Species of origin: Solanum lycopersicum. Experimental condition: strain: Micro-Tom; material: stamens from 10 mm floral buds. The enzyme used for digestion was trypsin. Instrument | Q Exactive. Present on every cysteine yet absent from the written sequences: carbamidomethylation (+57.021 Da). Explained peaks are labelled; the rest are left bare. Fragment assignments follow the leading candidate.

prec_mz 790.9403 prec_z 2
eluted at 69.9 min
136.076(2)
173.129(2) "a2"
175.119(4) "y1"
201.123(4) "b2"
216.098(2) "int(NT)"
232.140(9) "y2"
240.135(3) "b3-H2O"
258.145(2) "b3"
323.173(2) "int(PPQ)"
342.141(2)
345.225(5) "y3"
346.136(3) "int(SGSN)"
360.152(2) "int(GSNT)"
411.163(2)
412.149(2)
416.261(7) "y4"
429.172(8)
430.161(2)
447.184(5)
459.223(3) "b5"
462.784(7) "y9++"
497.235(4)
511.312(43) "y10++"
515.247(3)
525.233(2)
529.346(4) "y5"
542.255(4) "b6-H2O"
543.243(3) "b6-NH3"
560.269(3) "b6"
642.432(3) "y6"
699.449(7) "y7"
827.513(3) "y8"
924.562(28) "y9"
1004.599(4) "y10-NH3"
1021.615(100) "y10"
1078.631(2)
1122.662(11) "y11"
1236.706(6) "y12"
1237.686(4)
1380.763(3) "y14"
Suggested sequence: ISGSNTPPQGLLALGR [high]
Modifications: none
Precursor error: -1.4 ppm
Intensity explained: 88%
Bond coverage: 14 of 15
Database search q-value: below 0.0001
Species: Solanum lycopersicum
Measured neutral mass: 1579.866 Da
Residues the ladder does not order: I1-S2